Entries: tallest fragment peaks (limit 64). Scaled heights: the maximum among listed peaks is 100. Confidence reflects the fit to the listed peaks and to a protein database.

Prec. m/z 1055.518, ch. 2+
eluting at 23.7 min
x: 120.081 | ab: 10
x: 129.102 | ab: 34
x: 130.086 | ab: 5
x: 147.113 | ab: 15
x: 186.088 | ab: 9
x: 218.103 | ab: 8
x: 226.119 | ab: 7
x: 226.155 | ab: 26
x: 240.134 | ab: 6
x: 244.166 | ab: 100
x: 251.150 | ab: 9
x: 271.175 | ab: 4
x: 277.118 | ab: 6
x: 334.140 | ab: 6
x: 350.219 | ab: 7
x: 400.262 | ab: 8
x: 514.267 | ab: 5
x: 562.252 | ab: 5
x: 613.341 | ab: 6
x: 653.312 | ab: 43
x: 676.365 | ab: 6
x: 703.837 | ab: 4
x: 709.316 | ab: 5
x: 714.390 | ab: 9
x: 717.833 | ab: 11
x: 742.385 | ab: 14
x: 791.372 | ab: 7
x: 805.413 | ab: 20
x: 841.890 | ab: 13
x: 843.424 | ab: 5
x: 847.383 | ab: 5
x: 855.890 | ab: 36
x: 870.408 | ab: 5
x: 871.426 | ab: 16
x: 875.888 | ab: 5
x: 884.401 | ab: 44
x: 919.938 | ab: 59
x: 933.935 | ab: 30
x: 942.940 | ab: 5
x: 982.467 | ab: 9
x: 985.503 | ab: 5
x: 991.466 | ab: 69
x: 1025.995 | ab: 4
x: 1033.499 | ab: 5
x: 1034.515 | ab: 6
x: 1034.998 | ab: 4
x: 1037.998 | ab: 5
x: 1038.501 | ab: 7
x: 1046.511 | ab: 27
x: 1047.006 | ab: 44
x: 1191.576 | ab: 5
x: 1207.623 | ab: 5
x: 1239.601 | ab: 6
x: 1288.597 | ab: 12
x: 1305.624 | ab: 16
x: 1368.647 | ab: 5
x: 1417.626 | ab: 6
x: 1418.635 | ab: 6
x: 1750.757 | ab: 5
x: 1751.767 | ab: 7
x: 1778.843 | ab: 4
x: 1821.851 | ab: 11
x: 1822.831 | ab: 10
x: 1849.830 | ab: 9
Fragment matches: {"y1 +K": 147.113, "y2 +P": 244.166, "y6": 676.365, "y7 +E": 805.413, "y10 +RYD": 1239.601, "y11 +E": 1368.647, "b3 +GGA": 186.088, "b7": 613.341, "b8 +E": 742.385, "b9 +E": 871.426, "b10++ +R": 514.267, "b12 +YD": 1305.624, "b12++": 653.312, "b13++ +E": 717.833, "b14++ +F": 791.372, "b15++ +E": 855.890, "b16++ +G": 884.401, "b17++ +V": 933.935, "b18++ +P": 982.467, "y1-H2O": 129.102, "y1-NH3": 130.086, "y2-H2O": 226.155, "b12-NH3": 1288.597, "b13-NH3": 1417.626, "b13-NH3++": 709.316, "b15-NH3++": 847.383, "b16-NH3": 1750.757, "b16-NH3++": 875.888, "b17-NH3": 1849.830, "a8": 714.390, "parent-H2O++": 1046.511, "parent-NH3++": 1047.006, "internal EF": 277.118, "internal FEG": 334.140, "immonium F": 120.081, "b13-NH3 M+1": 1418.635, "b16-NH3 M+1": 1751.767}
Potential peptides: {"GGALTGREERYDEFEGVPK": "99%"}
Chemical formula: C91H140N26O32; Share of listed intensity explained: 69%; Backbone bonds with an ion: 12 of 18; Neutral mass: 2109.021 Da; Order not fixed by the main ion series: G1-A3, L4-R7, Y11-D12

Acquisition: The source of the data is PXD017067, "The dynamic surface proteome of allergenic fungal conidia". Sample details: organism: Alternaria alternata; material: resting conidia. Enzyme used for proteolysis: trypsin. The instrument was Q Exactive.